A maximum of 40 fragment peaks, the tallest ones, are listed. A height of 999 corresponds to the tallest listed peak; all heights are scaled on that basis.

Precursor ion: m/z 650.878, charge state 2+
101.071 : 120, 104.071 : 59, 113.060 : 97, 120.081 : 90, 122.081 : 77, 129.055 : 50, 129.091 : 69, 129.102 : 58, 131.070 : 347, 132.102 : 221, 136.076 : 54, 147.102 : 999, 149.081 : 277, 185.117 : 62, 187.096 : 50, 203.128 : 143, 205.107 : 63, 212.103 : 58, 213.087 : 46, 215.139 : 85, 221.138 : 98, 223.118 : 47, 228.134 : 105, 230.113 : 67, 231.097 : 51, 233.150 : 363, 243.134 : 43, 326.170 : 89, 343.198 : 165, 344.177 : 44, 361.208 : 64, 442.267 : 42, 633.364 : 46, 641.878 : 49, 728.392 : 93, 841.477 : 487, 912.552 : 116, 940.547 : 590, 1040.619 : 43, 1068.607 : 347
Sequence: TELRDLLVQTL
Chance of being right: 99%
Other possibilities: none found
Modifications: none; Chemical formula: C57H101N15O19; Monoisotopic mass: 1299.7398 Da; Bond coverage: 7 of 10; From protein: Centrosomal protein 43 (CEP43, O95684); Species: Homo sapiens; Precursor neutral mass: 1299.741 Da
Marked peaks: immonium Q (101.071) | y1 (132.102) | internal QT-H2O (212.103) | b2-H2O (213.087) | y2-H2O (215.139) | internal VQ (228.134) | internal QT (230.113) | b2 (231.097) | y2 (233.150) | internal EL (243.134) | b3-H2O (326.170) | y3-H2O (343.198) | b3 (344.177) | y3 (361.208) | y4-H2O (442.267) | p-H2O++ (641.878) | b6 (728.392) | b7 (841.477) | a8 (912.552) | b8 (940.547) | b9 (1068.607)

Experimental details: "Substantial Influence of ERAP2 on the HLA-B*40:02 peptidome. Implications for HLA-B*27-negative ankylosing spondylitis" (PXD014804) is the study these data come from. The analysed material came from Homo sapiens. Recorded for this sample: strain: HMy2.C1R transfected with HLA-B*40:02; material: B lymphoblastoid cells; extract: HLA class I-bound peptides (W6/32 immunoaffinity, acid elution). Enzyme field: none; sample not digested. Mass spectrometer: Q Exactive. Fragmentation method: HCD.